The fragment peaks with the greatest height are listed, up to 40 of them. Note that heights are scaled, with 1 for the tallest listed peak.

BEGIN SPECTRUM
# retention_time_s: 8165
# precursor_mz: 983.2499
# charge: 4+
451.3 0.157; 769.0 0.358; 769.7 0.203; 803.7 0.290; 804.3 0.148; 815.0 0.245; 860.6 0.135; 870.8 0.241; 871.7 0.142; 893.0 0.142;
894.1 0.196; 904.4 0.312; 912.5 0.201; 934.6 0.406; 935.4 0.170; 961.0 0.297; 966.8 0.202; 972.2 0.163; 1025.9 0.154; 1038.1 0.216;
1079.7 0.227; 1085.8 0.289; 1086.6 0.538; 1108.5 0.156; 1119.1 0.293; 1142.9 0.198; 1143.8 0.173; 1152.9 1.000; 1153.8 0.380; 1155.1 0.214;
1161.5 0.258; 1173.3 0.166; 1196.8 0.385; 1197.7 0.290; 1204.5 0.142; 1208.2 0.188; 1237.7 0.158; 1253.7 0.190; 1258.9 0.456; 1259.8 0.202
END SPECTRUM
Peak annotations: y1 = 451.3; y9 = 1237.7; y15++ = 961.0; y16++ = 1025.9; y19++ = 1196.8; y22+++ = 912.5; b5 = 904.4
Best match: [+304.2071]-DIENQYETQITQIEH[+57.0215]EVSSSGQEVQSSAK[+304.2071]
Estimated probability: 0.30

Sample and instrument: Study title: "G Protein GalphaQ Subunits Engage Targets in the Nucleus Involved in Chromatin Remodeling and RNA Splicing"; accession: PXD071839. Sample: Homo sapiens. Enzyme used for proteolysis: trypsin. Mass spectrometer: Orbitrap Fusion. Fragmentation method: CID. The fragment scans are low resolution (about ±0.5 m/z).